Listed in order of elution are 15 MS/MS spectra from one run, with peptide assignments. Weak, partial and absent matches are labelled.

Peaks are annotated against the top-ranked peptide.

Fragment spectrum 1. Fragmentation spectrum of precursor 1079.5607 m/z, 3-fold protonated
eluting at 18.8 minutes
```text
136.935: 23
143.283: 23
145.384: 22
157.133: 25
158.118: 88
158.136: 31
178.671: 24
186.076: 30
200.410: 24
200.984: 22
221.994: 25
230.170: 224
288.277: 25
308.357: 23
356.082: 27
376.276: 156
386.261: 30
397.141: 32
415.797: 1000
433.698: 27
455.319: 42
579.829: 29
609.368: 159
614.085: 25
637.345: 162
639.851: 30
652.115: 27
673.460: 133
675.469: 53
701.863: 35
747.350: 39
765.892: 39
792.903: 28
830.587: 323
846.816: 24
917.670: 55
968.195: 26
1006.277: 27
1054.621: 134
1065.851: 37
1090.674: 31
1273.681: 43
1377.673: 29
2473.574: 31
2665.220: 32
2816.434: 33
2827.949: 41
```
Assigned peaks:
* 376.276 = y1
* 830.587 = y3
* 415.797 = y3++
* 609.368 = y8++
* 579.829 = b6++
* 1273.681 = b7
* 637.345 = b7++
* 701.863 = b8++
* 765.892 = b9++
* 455.319 = internal PK(+229.16)
* 230.170 = whole tag
Top hit: (+229.16)-QK(+229.16)ANEEDEQEEGGDGASGDPK(+229.16)K(+229.16) selected as M+2 (90%)
Calculated monoisotopic mass: 3233.6459 Da
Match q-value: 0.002
From protein: 28 kDa heat- and acid-stable phosphoprotein (Pdap1, Q3UHX2)

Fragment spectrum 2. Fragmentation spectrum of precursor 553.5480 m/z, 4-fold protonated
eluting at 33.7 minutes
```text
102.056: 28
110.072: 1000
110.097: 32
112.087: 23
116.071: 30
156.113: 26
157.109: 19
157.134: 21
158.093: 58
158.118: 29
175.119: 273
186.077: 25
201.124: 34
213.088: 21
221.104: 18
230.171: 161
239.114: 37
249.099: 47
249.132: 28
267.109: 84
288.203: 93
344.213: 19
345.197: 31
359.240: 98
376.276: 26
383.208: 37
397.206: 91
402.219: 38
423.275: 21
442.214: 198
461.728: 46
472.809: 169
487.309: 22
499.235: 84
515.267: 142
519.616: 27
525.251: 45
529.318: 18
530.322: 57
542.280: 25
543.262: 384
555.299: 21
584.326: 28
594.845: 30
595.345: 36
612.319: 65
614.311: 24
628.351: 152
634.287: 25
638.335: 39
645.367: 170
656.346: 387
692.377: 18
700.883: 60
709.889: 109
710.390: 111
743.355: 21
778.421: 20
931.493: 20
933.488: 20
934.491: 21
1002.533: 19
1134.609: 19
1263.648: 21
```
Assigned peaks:
* 175.119 = y1
* 288.203 = y2
* 359.240 = y3
* 423.275 = y5++
* 472.809 = y6++
* 530.322 = y7++
* 594.845 = y8++
* 645.367 = y9++
* 709.889 = y10++
* 778.421 = y11++
* 345.197 = b1
* 442.214 = b2
* 543.262 = b3
* 656.346 = b4
* 397.206 = b5++
* 461.728 = b6++
* 634.287 = b9++
* 157.109 = y1-H2O
* 158.093 = y1-NH3
* 700.883 = y10-H2O++
* 525.251 = b3-H2O
* 638.335 = b4-H2O
* 515.267 = a3
* 628.351 = a4
* 239.114 = internal HE-CO
* 249.099 = internal HE-H2O
* 267.109 = internal HE
* 487.309 = internal K(+229.16)E
* 102.056 = imm E
* 110.072 = imm H
* 112.087 = imm R-NH3
* 230.171 = whole tag
* 595.345 = y8++ M+1
* 710.390 = y10++ M+1
Top hit: (+229.16)-DD(-18.01)TLHETEDVK(+229.16)EAIR (85%); alternatively (+229.16)-D(-18.01)DTLHETEDVK(+229.16)EAIR (5%)
Calculated monoisotopic mass: 2210.1585 Da
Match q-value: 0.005
From protein: Cytochrome b-c1 complex subunit 7 (Uqcrb, Q9D855)

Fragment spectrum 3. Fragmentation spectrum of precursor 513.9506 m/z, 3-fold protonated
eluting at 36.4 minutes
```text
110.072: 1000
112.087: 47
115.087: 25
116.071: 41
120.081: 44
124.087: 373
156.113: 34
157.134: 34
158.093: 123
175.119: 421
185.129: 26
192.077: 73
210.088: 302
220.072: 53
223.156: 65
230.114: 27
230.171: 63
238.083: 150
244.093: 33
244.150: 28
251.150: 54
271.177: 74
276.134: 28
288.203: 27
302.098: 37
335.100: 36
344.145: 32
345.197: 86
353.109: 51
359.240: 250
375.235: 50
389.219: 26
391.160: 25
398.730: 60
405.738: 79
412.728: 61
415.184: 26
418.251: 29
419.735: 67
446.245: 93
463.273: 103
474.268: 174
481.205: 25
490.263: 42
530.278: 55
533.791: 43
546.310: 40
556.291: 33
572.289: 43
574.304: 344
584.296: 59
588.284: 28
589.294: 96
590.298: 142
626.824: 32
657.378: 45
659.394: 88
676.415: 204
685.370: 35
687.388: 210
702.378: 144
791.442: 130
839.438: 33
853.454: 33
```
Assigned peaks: no ion series assigned
Top hit: unknown

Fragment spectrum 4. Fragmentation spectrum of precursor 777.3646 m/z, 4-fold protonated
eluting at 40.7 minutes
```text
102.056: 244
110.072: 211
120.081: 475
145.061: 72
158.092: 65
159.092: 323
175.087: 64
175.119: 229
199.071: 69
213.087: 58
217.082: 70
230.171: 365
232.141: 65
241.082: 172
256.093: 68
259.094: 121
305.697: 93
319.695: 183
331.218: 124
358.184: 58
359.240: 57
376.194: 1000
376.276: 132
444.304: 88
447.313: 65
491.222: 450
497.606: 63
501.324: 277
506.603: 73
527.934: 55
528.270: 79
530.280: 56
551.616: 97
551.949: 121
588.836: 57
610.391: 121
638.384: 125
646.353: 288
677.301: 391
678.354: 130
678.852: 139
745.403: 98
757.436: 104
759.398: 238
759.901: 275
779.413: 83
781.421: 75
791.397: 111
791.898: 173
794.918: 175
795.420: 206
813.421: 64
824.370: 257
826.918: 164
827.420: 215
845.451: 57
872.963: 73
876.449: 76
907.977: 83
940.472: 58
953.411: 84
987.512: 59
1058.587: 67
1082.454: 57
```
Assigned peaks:
* 175.119 = y1
* 232.141 = y2
* 376.194 = y4
* 491.222 = y5
* 677.301 = y6
* 824.370 = y7
* 953.411 = y8
* 1082.454 = y9
* 331.218 = b1
* 444.304 = b2
* 501.324 = b3
* 638.384 = b4
* 319.695 = b4++
* 678.354 = b10++
* 791.397 = b12++
* 527.934 = b12+++
* 826.918 = b13++
* 551.616 = b13+++
* 876.449 = b14++
* 158.092 = y1-NH3
* 358.184 = y4-H2O
* 610.391 = a4
* 145.061 = internal GS
* 199.071 = internal SE-H2O
* 213.087 = internal DP
* 217.082 = internal SE
* 241.082 = internal EE-H2O
* 259.094 = internal EE
* 102.056 = imm E
* 110.072 = imm H
* 120.081 = imm F
* 159.092 = imm W
* 230.171 = whole tag
* 528.270 = b12+++ M+1
* 551.949 = b13+++ M+1
* 678.852 = b10++ M+1
* 791.898 = b12++ M+1
* 827.420 = b13++ M+1
Top hit: (+229.16)-TLGHM(+15.99)EGLRDPEAVGSEEEFWN(+0.98)GSGR (98%)
Calculated monoisotopic mass: 3105.4301 Da
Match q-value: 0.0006
From protein: Immunoglobulin-like and fibronectin type III domain-containing protein 1 (Igfn1, Q3KNY0)

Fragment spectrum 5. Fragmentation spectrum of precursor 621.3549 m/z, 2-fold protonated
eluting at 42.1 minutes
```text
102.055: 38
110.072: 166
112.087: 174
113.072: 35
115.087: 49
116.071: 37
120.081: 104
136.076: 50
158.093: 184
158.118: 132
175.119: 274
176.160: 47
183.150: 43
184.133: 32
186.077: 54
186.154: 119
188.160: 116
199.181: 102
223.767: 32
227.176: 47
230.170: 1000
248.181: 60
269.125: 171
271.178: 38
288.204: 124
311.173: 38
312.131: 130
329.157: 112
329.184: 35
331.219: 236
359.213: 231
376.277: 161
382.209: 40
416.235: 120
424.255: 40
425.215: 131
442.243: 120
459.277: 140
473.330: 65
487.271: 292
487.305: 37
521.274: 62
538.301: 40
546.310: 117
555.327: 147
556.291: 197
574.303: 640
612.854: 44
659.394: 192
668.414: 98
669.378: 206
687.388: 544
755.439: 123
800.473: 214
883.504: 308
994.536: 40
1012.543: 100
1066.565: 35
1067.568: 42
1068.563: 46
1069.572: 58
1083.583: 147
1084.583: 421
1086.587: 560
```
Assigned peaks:
* 175.119 = y1
* 329.157 = y3
* 442.243 = y4
* 555.327 = y5
* 668.414 = y6
* 755.439 = y7
* 883.504 = y9
* 359.213 = b1
* 416.235 = b2
* 487.271 = b3
* 574.303 = b4
* 687.388 = b5
* 800.473 = b6
* 158.093 = y1-NH3
* 312.131 = y3-NH3
* 425.215 = y4-NH3
* 538.301 = y5-NH3
* 556.291 = b4-H2O
* 669.378 = b5-H2O
* 331.219 = a1
* 459.277 = a3
* 546.310 = a4
* 659.394 = a5
* 199.181 = internal IL-CO
* 227.176 = internal IL
* 329.184 = internal GASI
* 102.055 = imm E
* 112.087 = imm R-NH3
* 230.170 = whole tag
Top hit: (+229.16)-EGASILLD(-18.01)GR (85%)
Calculated monoisotopic mass: 1240.6978 Da
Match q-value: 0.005
From protein: Methylmalonate-semialdehyde/malonate-semialdehyde dehydrogenase [acylating], mitochondrial (Aldh6a1, Q9EQ20)

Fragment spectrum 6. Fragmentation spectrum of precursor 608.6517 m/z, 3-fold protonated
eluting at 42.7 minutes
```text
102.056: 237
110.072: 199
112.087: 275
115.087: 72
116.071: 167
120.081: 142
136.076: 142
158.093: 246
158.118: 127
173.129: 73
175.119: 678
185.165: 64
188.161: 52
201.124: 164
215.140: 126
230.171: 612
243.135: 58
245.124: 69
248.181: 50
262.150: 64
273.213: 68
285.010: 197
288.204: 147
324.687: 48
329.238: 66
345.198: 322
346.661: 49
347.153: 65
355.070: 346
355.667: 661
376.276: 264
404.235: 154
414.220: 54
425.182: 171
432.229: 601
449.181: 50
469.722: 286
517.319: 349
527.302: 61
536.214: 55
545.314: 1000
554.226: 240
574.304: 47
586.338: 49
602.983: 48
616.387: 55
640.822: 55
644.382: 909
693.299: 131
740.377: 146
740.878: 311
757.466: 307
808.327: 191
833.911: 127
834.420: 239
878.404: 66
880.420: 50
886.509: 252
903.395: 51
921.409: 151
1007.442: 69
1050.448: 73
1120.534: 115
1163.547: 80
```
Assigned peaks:
* 175.119 = y1
* 262.150 = y2
* 425.182 = y3
* 554.226 = y4
* 355.667 = y5++
* 469.722 = y7++
* 740.377 = y12++
* 345.198 = b1
* 432.229 = b2
* 545.314 = b3
* 644.382 = b4
* 757.466 = b5
* 886.509 = b6
* 158.093 = y1-NH3
* 245.124 = y2-NH3
* 536.214 = y4-H2O
* 693.299 = y5-NH3
* 346.661 = y5-H2O++
* 347.153 = y5-NH3++
* 808.327 = y6-NH3
* 921.409 = y7-NH3
* 1050.448 = y8-NH3
* 1163.547 = y9-NH3
* 414.220 = b2-H2O
* 527.302 = b3-H2O
* 404.235 = a2
* 517.319 = a3
* 616.387 = a4
* 173.129 = internal SI-CO
* 201.124 = internal SI
* 215.140 = internal LE-CO
* 243.135 = internal LE
* 449.181 = internal REM(+31.99)
* 102.056 = imm E
* 112.087 = imm R-NH3
* 230.171 = whole tag
Top hit: (+229.16)-DSIVLELDREM(+31.99)SR (90%)
Calculated monoisotopic mass: 1822.9298 Da
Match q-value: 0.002
From protein: Coatomer subunit epsilon (Cope, O89079)

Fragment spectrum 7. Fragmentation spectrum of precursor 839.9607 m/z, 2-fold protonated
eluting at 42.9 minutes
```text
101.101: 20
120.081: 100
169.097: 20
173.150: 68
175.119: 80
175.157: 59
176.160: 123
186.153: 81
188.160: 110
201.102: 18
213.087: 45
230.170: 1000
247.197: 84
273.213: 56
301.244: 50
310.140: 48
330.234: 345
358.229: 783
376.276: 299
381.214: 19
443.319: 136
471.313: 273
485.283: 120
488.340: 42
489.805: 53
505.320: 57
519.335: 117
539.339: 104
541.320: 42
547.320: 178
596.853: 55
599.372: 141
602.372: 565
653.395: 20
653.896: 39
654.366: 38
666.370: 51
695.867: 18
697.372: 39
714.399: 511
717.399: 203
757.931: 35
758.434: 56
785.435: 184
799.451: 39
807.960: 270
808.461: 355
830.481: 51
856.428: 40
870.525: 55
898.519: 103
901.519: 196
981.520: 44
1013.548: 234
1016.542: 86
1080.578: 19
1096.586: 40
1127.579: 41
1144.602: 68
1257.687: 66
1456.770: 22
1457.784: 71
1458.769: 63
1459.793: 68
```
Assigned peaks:
* 376.276 = y1
* 519.335 = y2
* 666.370 = y3
* 358.229 = b1
* 471.313 = b2
* 599.372 = b3
* 714.399 = b4
* 785.435 = b5
* 898.519 = b6
* 1013.548 = b7
* 602.372 = y3-CH4SO
* 717.399 = y4-CH4SO
* 830.481 = y5-CH4SO
* 901.519 = y6-CH4SO
* 1016.542 = y7-CH4SO
* 1144.602 = y8-CH4SO
* 1257.687 = y9-CH4SO
* 697.372 = b4-NH3
* 1096.586 = b8-CH4SO
* 330.234 = a1
* 443.319 = a2
* 870.525 = a6
* 807.960 = precursor-CH4SO++
* 230.170 = whole tag
* 808.461 = precursor-CH4SO++ M+1
Top hit: (+229.16)-QIQDAIDM(+15.99)E(+14.02)K(+229.16) (90%)
Calculated monoisotopic mass: 1677.9013 Da
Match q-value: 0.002
From protein: ATP synthase peripheral stalk subunit b, mitochondrial (Atp5pb, Q9CQQ7)

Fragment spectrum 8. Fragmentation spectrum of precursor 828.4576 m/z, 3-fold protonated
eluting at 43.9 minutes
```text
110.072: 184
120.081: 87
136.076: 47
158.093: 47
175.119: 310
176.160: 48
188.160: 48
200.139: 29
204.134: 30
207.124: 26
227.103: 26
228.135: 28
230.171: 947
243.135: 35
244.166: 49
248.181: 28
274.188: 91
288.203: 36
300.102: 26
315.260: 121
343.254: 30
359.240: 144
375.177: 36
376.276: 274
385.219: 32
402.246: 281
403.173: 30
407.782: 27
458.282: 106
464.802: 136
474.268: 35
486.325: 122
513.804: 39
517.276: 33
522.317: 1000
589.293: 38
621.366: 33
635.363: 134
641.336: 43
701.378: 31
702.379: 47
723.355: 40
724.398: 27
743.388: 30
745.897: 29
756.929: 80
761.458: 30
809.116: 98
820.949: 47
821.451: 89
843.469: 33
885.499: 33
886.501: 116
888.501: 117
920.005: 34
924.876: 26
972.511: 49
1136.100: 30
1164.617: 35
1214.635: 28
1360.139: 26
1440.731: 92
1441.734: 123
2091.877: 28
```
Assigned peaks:
* 175.119 = y1
* 288.203 = y2
* 402.246 = y3
* 517.276 = y4
* 843.469 = y7
* 972.511 = y8
* 1214.635 = y10
* 1440.731 = y12
* 343.254 = b1
* 407.782 = b3++
* 464.802 = b4++
* 522.317 = b5++
* 635.363 = b7++
* 820.949 = b10++
* 158.093 = y1-NH3
* 385.219 = y3-NH3
* 513.804 = b5-NH3++
* 315.260 = a1
* 200.139 = internal NL-CO
* 227.103 = internal PE
* 228.135 = internal NL
* 243.135 = internal EL
* 701.378 = internal K(+229.16)NND
* 230.171 = whole tag
* 821.451 = b10++ M+1
* 1441.734 = y12 M+1
Top hit: (+229.16)-IK(+229.16)NNDPELEEVNLN(+0.98)NIR (98%)
Calculated monoisotopic mass: 2482.3433 Da
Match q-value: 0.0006
From protein: Tropomodulin-1 (Tmod1, P49813)

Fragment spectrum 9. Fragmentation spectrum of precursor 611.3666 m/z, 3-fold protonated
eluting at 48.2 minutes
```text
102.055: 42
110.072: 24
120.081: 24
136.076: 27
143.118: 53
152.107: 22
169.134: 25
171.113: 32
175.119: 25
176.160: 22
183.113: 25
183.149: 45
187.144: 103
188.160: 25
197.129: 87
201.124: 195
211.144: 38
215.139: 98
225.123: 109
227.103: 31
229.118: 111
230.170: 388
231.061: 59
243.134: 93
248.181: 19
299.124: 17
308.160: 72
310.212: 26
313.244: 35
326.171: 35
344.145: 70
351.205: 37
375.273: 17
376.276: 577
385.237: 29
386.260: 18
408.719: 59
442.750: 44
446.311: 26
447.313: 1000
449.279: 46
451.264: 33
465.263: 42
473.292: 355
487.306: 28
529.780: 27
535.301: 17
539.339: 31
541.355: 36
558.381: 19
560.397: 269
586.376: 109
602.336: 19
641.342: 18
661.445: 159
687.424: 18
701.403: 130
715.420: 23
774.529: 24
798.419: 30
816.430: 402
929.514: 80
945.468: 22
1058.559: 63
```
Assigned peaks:
* 376.276 = y1
* 447.313 = y2
* 560.397 = y3
* 661.445 = y4
* 774.529 = y5
* 473.292 = b2
* 586.376 = b3
* 701.403 = b4
* 351.205 = b4++
* 816.430 = b5
* 408.719 = b5++
* 929.514 = b6
* 465.263 = b6++
* 1058.559 = b7
* 529.780 = b7++
* 798.419 = b5-H2O
* 558.381 = a3
* 187.144 = internal LT-CO
* 197.129 = internal LT-H2O
* 201.124 = internal DI-CO
* 215.139 = internal LT
* 225.123 = internal LE-H2O
* 229.118 = internal DI
* 231.061 = internal DD
* 243.134 = internal LE
* 344.145 = internal DID
* 102.055 = imm E
* 230.170 = whole tag
Top hit: K(+229.16)DIDDLELTLAK(+229.16) (98%)
Calculated monoisotopic mass: 1831.0708 Da

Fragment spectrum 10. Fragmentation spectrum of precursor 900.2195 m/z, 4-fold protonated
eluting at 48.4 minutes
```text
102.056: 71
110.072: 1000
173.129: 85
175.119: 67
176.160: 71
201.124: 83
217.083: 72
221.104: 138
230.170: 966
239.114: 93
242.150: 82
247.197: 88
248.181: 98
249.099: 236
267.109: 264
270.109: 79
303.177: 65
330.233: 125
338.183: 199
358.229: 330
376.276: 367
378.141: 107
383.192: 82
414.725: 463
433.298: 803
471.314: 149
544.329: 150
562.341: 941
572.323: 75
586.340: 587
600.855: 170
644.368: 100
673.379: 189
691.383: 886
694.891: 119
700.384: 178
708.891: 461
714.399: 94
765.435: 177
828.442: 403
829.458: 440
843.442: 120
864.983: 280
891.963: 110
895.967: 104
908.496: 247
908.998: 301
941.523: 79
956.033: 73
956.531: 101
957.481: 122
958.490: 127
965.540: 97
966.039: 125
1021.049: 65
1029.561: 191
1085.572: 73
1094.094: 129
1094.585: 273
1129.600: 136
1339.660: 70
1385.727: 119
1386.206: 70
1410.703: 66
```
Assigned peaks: no ion series assigned
Top hit: none found

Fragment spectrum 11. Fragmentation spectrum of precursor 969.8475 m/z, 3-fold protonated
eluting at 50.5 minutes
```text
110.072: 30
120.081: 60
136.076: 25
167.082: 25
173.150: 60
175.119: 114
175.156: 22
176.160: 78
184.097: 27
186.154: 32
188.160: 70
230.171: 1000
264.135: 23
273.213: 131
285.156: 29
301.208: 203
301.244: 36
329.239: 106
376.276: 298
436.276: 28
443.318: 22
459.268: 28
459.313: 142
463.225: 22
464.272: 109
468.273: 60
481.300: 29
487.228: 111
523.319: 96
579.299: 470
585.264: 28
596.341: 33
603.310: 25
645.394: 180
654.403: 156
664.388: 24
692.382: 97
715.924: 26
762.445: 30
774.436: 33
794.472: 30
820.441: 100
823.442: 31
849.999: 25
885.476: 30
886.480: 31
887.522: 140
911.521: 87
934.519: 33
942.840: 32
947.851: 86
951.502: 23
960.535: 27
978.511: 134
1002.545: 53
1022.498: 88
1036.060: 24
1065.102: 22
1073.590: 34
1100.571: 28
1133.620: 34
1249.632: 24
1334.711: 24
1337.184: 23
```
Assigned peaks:
* 376.276 = y1
* 301.208 = b1
* 464.272 = b2
* 579.299 = b3
* 692.382 = b4
* 820.441 = b5
* 1022.498 = b7
* 1249.632 = b9
* 885.476 = b11++
* 978.511 = b13++
* 459.313 = y2-CH4SO
* 645.394 = y3-CH4SO
* 774.436 = y4-CH4SO
* 887.522 = y5-CH4SO
* 1002.545 = y6-CH4SO
* 1073.590 = y7-CH4SO
* 273.213 = a1
* 436.276 = a2
* 664.388 = a4
* 136.076 = imm Y
* 230.171 = whole tag
Top hit: (+229.16)-AYDLQSDNLYK(+229.16)ADLEWM(+15.99)K(+229.16) selected as M+1 (95%)
Calculated monoisotopic mass: 2905.5140 Da
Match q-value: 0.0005
From protein: Nebulin (Neb, A0A571BF58)

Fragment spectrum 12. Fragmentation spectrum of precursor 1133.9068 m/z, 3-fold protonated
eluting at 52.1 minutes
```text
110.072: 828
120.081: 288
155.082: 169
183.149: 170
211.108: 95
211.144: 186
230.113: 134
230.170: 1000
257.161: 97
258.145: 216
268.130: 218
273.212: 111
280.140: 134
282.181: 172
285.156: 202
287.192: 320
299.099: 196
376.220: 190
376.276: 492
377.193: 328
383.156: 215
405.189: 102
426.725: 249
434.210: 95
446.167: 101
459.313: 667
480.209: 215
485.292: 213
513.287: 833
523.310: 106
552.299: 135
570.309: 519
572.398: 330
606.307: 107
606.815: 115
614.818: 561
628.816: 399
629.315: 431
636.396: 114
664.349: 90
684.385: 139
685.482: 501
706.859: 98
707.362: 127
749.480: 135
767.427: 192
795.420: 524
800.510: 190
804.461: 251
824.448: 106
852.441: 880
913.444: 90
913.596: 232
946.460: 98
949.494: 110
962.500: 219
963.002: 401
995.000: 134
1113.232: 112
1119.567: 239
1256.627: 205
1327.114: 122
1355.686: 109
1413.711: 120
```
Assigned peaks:
* 376.276 = y1
* 523.310 = y2
* 636.396 = y3
* 749.480 = y4
* 287.192 = b1
* 513.287 = b3
* 570.309 = b4
* 795.420 = b6
* 852.441 = b7
* 949.494 = b8
* 1119.567 = b10
* 1256.627 = b11
* 628.816 = b11++
* 1355.686 = b12
* 706.859 = b13++
* 946.460 = b18++
* 459.313 = y2-CH4SO
* 572.398 = y3-CH4SO
* 685.482 = y4-CH4SO
* 800.510 = y5-CH4SO
* 913.596 = y6-CH4SO
* 552.299 = b4-H2O
* 485.292 = a3
* 767.427 = a6
* 824.448 = a7
* 268.130 = internal GPP(+15.99)
* 383.156 = internal P(+15.99)GPD
* 405.189 = internal PP(+15.99)GH
* 480.209 = internal PP(+15.99)GPD
* 110.072 = imm H
* 230.170 = whole tag
* 629.315 = b11++ M+1
* 707.362 = b13++ M+1
Top hit: (+229.16)-GPEGPQGPP(+15.99)GHVGPP(+15.99)GPDEC(+57.02)EILDIIM(+15.99)K(+229.16) (65%)

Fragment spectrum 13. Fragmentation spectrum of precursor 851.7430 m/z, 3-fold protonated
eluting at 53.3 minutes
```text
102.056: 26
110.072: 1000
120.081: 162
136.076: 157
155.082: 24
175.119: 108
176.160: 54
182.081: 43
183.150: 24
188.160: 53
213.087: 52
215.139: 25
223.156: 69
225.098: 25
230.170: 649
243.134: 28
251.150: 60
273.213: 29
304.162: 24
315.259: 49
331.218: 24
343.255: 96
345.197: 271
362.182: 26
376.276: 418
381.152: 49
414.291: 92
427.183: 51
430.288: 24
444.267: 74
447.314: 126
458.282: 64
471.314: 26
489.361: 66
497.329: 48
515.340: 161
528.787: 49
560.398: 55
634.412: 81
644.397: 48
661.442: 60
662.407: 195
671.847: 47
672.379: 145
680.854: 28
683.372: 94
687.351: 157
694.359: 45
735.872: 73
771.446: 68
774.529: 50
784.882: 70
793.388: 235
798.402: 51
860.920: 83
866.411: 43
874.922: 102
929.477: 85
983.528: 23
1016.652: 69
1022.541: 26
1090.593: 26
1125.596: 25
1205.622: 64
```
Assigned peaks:
* 182.081 = y1
* 343.255 = b1
* 414.291 = b2
* 515.340 = b3
* 662.407 = b4
* 1090.593 = b8
* 1205.622 = b9
* 671.847 = b10++
* 735.872 = b11++
* 793.388 = b12++
* 874.922 = b13++
* 497.329 = b3-H2O
* 644.397 = b4-H2O
* 784.882 = b12-NH3++
* 866.411 = b13-NH3++
* 315.259 = a1
* 634.412 = a4
* 215.139 = internal IE-CO
* 223.156 = internal HI-CO
* 243.134 = internal IE
* 251.150 = internal HI
* 381.152 = internal N(+0.98)HQ
* 102.056 = imm E
* 110.072 = imm H
* 120.081 = imm F
* 136.076 = imm Y
* 230.170 = whole tag
Top hit: (+229.16)-LATFPTTEN(+0.98)HQDYPFHIEY (95%)
Calculated monoisotopic mass: 2552.2063 Da
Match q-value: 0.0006

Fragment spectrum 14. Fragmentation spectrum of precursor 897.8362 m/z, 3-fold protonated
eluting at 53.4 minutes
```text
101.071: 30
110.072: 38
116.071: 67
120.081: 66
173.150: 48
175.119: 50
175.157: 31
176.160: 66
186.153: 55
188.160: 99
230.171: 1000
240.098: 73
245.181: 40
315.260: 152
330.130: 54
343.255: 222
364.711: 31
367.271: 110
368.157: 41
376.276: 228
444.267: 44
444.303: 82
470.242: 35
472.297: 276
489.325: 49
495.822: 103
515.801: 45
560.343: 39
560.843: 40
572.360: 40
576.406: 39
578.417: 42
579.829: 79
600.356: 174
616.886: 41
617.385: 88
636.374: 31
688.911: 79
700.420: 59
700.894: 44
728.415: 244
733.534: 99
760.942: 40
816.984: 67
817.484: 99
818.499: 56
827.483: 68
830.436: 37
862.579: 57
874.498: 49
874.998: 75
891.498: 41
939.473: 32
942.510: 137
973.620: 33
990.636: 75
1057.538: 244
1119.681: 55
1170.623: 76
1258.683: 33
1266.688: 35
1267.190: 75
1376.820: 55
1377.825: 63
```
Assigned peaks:
* 376.276 = y1
* 733.534 = y2
* 367.271 = y2++
* 862.579 = y3
* 990.636 = y4
* 495.822 = y4++
* 1119.681 = y5
* 560.343 = y5++
* 616.886 = y6++
* 1376.820 = y8
* 688.911 = y8++
* 816.984 = y10++
* 874.498 = y11++
* 343.255 = b1
* 472.297 = b2
* 600.356 = b3
* 728.415 = b4
* 315.260 = a1
* 444.303 = a2
* 572.360 = a3
* 700.420 = a4
* 101.071 = imm Q
* 230.171 = whole tag
* 560.843 = y5++ M+1
* 817.484 = y10++ M+1
* 874.998 = y11++ M+1
* 1377.825 = y8 M+1
Top hit: (+229.16)-LEQQTDDLE(+14.02)GSLEQEK(+229.16)K(+229.16) (85%)
Calculated monoisotopic mass: 2690.4583 Da
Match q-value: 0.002
From protein: Myosin, heavy polypeptide 13, skeletal muscle (Myh13, B1AR69)

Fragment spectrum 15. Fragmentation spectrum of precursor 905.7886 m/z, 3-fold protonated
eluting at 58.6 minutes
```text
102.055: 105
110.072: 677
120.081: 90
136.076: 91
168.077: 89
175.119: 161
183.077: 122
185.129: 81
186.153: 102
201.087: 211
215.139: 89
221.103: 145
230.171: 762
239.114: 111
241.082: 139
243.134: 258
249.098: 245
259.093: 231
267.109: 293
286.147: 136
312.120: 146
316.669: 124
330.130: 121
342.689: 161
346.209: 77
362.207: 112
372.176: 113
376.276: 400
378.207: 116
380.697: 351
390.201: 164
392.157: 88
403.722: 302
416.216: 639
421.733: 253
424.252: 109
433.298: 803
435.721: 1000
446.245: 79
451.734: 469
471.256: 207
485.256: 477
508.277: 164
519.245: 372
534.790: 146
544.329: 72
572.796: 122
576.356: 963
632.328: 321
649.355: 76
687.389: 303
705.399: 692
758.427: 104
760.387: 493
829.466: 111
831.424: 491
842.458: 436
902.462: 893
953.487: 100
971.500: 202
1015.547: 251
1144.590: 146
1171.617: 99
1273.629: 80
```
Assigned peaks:
* 376.276 = y1
* 433.298 = y2
* 576.356 = y3
* 705.399 = y4
* 842.458 = y5
* 421.733 = y5++
* 971.500 = y6
* 1171.617 = y8
* 390.201 = b1
* 519.245 = b2
* 632.328 = b3
* 760.387 = b4
* 831.424 = b5
* 902.462 = b6
* 1015.547 = b7
* 1144.590 = b8
* 1273.629 = b9
* 687.389 = y4-H2O
* 953.487 = y6-H2O
* 362.207 = a1
* 183.077 = internal EA-H2O
* 185.129 = internal AL
* 201.087 = internal EA
* 215.139 = internal EL-CO
* 239.114 = internal EH-CO
* 241.082 = internal EE-H2O
* 243.134 = internal EL
* 249.098 = internal EH-H2O
* 259.093 = internal EE
* 267.109 = internal EH
* 312.120 = internal EEA-H2O
* 330.130 = internal EEA
* 372.176 = internal LEE
* 102.055 = imm E
* 110.072 = imm H
* 230.171 = whole tag
Top hit: (+229.16)-C(+57.02)ELQAALEEAEASLEHEE(+14.02)GK(+229.16) (45%); alternatively (+229.16)-C(+57.02)EIQAALEEAEASLEHEE(+14.02)GK(+229.16) (45%)

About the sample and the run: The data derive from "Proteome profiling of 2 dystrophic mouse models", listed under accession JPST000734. Source organism: Mus musculus. Conditions of this sample: strain: C57BL/6 background; material: tibialis anterior muscle; health: mixed: healthy and Duchenne muscular dystrophy models; time: 80 weeks of age; multiplexed genotypes: wild type, mdx, mdx52 (3 mice each); fraction: IEF fraction 31. The protease used was trypsin. For these measurements the instrument was Q Exactive and fragmentation was done by HCD.